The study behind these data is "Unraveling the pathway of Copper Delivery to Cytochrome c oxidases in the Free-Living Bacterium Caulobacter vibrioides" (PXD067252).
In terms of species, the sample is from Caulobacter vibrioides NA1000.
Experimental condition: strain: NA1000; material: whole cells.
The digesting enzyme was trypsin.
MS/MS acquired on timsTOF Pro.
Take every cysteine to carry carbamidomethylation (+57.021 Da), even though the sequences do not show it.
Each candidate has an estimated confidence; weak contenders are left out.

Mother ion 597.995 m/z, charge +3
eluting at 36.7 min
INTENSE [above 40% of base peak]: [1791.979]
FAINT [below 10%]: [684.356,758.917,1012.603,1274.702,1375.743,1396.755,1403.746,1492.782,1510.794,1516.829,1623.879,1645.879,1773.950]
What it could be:
- RRPYQVVLFDEIEK | probable, 90%
Chemical formula: C82H130N22O23; Calculated monoisotopic mass: 1790.9679 Da; From protein: Chaperone protein ClpB (clpB, Q9A9T4); Organism: Caulobacter vibrioides; Order taken from the database: R1-L8, F9-D10
Peak identities: 1012.603 (b8), 1274.702 (b10), 1403.746 (b11), 1516.829 (b12), 758.917 (b12++), 1645.879 (b13), 684.356 (b5-NH3), 1375.743 (a11), 1791.979 (p)